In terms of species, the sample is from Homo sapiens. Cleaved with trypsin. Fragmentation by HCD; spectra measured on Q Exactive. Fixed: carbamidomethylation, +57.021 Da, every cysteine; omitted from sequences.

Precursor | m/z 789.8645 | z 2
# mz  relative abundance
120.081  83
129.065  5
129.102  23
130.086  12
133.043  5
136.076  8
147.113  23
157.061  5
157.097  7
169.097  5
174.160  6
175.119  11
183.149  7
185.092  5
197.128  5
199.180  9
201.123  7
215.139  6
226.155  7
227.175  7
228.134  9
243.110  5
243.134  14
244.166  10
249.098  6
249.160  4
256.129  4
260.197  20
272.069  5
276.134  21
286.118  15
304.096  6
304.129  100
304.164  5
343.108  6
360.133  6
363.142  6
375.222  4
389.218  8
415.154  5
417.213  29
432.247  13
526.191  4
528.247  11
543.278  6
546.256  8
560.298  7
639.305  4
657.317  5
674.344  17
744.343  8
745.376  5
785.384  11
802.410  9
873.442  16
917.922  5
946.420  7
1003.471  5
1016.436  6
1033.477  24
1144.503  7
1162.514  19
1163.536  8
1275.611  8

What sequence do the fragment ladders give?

The precursor m/z of 789.8645 at charge 2+ translates to a neutral mass of 1577.714 Da.

y series (read from the C-terminus; start 19.018, water plus a proton):
y1 147.113: +128.095 = K
y2 260.197: +113.084 = L/I
y3 375.222: +115.025 = D
y4 432.247: +57.025 = G
y5 560.298: +128.051 = Q
y6 674.344: +114.046 = N
y7 802.410: +128.066 = Q
y8 873.442: +71.032 = A
y9 1033.477: +160.035 = C(+57.02)
y10 1162.514: +129.037 = E
y11 1275.611: +113.097 = L/I
How far from the last y ion to MH+? 303.11 = an unassigned stretch

The b-ion series, read from the N-terminus, with a start of 1.007 (one proton):
b1 157.061: +156.054 = Q with the terminal +27.99
b2 304.129: +147.068 = F
b3 417.213: +113.084 = L/I
b4 546.256: +129.043 = E

The peptide comes out as (+27.99)-QFLECAQNQGDIK, calculated mass 1577.714 Da. The steps do not tell L from I, so the letters chosen there are not shown by the ladders.

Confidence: 90%
Identified fragments: 304.129: b2, 120.081: immonium F, 417.213: b3, 1033.477: y9, 129.102: y1-18, 147.113: y1, 276.134: a2, 260.197: y2, 1162.514: y10, 674.344: y6, 873.442: y8, 286.118: b2-18, 243.134: LE internal, 432.247: y4, 130.086: y1-17, 528.247: b4-18, 785.384: y7-17, 802.410: y7, 546.256: b4, 389.218: a3, 1275.611: y11, 1144.503: y10-18, 560.298: y5, 543.278: y5-17, 1016.436: y9-17, 215.139: LE-28 internal, 360.133: CAQ internal, 243.110: QN internal, 657.317: y6-17, 133.043: immonium C(cam), 157.061: b1, 129.065: a1, 415.154: NQGD internal, 375.222: y3